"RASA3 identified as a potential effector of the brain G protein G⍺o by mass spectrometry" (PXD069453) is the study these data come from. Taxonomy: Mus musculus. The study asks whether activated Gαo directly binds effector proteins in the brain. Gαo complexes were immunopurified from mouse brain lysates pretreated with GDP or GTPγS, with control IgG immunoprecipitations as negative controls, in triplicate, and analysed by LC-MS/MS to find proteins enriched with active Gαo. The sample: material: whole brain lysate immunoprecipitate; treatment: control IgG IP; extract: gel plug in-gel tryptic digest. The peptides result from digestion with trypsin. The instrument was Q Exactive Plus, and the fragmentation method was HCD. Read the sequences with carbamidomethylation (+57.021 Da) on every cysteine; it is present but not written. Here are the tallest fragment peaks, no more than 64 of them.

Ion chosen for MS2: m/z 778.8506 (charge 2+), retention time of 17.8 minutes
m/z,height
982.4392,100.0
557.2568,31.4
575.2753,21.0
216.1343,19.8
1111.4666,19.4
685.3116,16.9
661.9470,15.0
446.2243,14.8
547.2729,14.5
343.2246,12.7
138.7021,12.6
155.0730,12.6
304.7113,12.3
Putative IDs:
1. ETSKEPAEGGDGSHR - 0.60
Annotated peaks: 685.3116 y7, 982.4392 y10, 1111.4666 y11, 446.2243 b4, 575.2753 b5, 557.2568 b5-18, 547.2729 a5, 216.1343 int(SK)